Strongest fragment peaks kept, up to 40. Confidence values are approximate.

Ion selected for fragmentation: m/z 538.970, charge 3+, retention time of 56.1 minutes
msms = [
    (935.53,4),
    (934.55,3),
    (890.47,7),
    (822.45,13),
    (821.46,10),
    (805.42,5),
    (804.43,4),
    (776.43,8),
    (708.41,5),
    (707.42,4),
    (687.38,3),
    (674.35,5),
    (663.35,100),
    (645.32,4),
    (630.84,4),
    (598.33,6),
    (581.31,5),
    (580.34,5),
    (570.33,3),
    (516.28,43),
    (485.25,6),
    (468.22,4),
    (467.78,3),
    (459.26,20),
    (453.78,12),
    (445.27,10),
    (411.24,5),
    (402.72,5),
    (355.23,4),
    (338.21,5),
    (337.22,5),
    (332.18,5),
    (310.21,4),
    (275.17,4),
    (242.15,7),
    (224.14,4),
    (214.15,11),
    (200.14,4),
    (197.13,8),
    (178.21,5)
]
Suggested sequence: QLIK[GG]QNIFGPSQK - high, 99%
Formula: C72H119N21O21 | Theoretical neutral mass: 1613.8889 Da | Explained intensity: 79% | Cleavages seen: 8 of 12 | Source protein: E3 ubiquitin-protein ligase RNF213 (RNF213, Q63HN8) | Location: 3016-3028 | Peptide ends: one end was not made by the enzyme | Residues whose order the peaks leave open: Q1-L2, K4-Q5, P10-S11, Q12-K13
Ions assigned: y_6 663.35 | y_5 516.28 | y_4 459.26 | b_6-17 822.45 | a_2 214.15 | b_6-18 821.46 | y_7 776.43 | y_8 890.47 | b_2 242.15 | internal K[GG]QN 485.25 | internal IK[GG]QN 598.33 | y_6^2 332.18 | b_3-18 337.22 | b_6-18^2 411.24 | b_4-17 580.34 | b_5-17 708.41 | b_3-17 338.21 | y_10^2 630.84 | b_2-18 224.14 | y_2 275.17 | b_5-18 707.42 | b_3 355.23 | b_7-17 935.53 | y_11^2 687.38 | b_7-18^2 467.78 | b_7-18 934.55

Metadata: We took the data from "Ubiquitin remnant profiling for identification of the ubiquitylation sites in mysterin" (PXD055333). Origin (species): Homo sapiens. Sample conditions: strain: HEK293T; material: cells; genotype: mysterin wild type overexpression; extract: K-ε-GG ubiquitin remnant peptide enrichment. Digested with trypsin. Mass spectrometer: Orbitrap Fusion Lumos. Fragmentation method: HCD.